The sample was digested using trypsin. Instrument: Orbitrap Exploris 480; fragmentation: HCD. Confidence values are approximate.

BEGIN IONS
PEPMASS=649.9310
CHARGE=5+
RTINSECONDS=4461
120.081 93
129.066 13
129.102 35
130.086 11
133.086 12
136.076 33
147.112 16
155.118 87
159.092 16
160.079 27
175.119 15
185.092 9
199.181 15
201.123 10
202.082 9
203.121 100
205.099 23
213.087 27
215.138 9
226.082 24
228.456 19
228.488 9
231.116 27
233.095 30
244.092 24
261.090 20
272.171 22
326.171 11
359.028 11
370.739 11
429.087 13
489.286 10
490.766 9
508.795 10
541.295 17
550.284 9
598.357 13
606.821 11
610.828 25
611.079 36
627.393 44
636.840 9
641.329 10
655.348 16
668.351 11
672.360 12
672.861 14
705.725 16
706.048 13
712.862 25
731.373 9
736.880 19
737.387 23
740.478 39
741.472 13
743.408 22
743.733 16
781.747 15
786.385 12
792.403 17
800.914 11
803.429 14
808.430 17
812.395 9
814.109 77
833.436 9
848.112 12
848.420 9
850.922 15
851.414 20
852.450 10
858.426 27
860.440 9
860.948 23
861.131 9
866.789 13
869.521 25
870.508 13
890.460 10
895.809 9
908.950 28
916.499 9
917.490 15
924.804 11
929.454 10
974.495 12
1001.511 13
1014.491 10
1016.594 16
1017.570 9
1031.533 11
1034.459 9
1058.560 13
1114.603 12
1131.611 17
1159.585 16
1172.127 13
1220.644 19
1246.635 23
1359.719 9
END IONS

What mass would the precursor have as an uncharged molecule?
3244.619 Da, calculated as (m/z − 1.00728) × 5.

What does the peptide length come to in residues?
Residue count: 29.

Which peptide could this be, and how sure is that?
VMENSSGTPDILTRHFTIDDFEIGRPLGK
Posterior probability: 0.99

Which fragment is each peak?
120.081 is imm. F, 129.102 is y1-H2O, 130.086 is y1-NH3, 147.112 is y1, 203.121 is a2, 231.116 is b2, 326.171 is int PDI, 370.739 is y7++, 508.795 is y9++, 627.393 is y6, 705.725 is y18+++, 740.478 is y7, 743.408 is y19+++, 781.747 is y20+++, 814.109 is y21+++, 866.789 is y23+++, 869.521 is y8, 895.809 is y24+++, 924.804 is y25+++, 1001.511 is y17++, 1016.594 is y9, 1114.603 is y19++, 1131.611 is y10, 1172.127 is y20++, 1220.644 is y21++, 1246.635 is y11, 1359.719 is y12

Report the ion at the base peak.
The signal at m/z 203.121 is annotated a2: the first 2 residues (VM), charge 1+, minus CO.

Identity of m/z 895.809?
Ion y24+++ is the peak at m/z 895.809: the last 24 residues (SGTPDILTRHFTIDDFEIGRPLGK), charge 3+.

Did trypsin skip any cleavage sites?
1, after R14.

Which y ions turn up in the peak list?
y1, y6, y7, y8, y9, y10, y11, y12, y17, y18, y19, y20, y21, y23, y24 and y25.